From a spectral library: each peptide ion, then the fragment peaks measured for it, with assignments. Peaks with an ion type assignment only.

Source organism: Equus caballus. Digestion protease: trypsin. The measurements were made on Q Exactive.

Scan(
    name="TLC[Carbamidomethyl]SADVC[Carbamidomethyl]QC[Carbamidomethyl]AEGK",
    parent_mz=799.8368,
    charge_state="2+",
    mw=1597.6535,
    peaks=[(101.072,123,"immonium Q"),(129.102,122,"y1-H2O"),(133.043,757,"immonium C(cam)"),(147.113,75,"y1"),(186.124,30,"y2-H2O"),(187.144,999,"a2"),(204.135,265,"y2"),(215.140,234,"b2"),(220.075,121,"internal-C[Carbamidomethyl]S-CO"),(230.059,58,"internal-C[Carbamidomethyl]S-H2O"),(248.070,126,"internal-C[Carbamidomethyl]S"),(289.097,104,"internal-C[Carbamidomethyl]Q"),(301.097,105,"internal-C[Carbamidomethyl]SA-H2O"),(315.167,71,"y3-H2O"),(319.108,56,"internal-C[Carbamidomethyl]SA"),(333.177,80,"y3"),(375.169,53,"b3"),(404.215,123,"y4"),(434.135,182,"internal-C[Carbamidomethyl]SAD"),(449.128,55,"internal-C[Carbamidomethyl]QC[Carbamidomethyl]"),(564.246,144,"y5"),(675.278,56,"y6-NH3"),(692.303,73,"y6"),(852.335,271,"y7"),(951.401,126,"y8"),(1066.429,166,"y9"),(1137.466,87,"y10"),(1224.500,135,"y11"),(1384.528,67,"y12")]
)
Confidence: 0.99

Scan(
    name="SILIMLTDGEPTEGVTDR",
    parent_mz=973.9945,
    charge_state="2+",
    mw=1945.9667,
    peaks=[(173.129,534,"a2"),(175.119,268,"y1"),(201.124,808,"b2"),(314.208,999,"b3"),(874.429,927,"y8"),(1060.483,568,"y10"),(1175.514,310,"y11"),(1276.560,498,"y12"),(1389.639,330,"y13"),(1520.677,411,"y14")]
)
Confidence: 0.99